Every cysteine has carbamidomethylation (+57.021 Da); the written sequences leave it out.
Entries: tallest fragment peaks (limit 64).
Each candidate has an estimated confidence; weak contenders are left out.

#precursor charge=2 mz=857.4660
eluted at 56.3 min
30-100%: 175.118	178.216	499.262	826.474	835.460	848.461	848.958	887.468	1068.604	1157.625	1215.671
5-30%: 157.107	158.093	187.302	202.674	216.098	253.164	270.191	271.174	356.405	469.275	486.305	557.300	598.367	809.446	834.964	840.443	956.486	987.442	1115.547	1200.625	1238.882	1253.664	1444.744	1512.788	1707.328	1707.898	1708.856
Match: LRNDFPDEKIPTLR
Probability correct: 0.99
Mods: none | Molecular formula: C76H124N22O23 | Calculated monoisotopic mass: 1712.9210 Da | Precursor error: -2.1 ppm | Matched intensity: 49% | Bond coverage: 7 of 13 | From protein: Glycerophosphodiester phosphodiesterase 1 (GDE1, Q9NZC3) | Protein positions: 145-158 | Protein's organism: Homo sapiens | Order taken from the database: L1-R2, N3-D4, P6-E8, P11-L13
Fragment ions: 175.12 y1, 486.31 y4, 1068.60 y9, 1215.67 y10, 1444.74 y12, 270.19 b2, 499.26 b4, 987.44 b8, 1115.55 b9, 157.11 y1-H2O, 158.09 y1-NH3, 271.17 y2-NH3, 469.28 y4-NH3, 253.16 b2-NH3, 848.46 precursor-H2O++, 848.96 precursor-NH3++

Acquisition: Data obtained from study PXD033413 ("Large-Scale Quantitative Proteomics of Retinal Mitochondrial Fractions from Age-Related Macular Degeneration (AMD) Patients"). The sample under study is from Homo sapiens. Recorded for this sample: material: retinal pigment epithelium, organelle-enriched fraction; clinical group: early AMD (Minnesota Grading System stage 2). Proteolysis: trypsin. Measured on Orbitrap Fusion Lumos.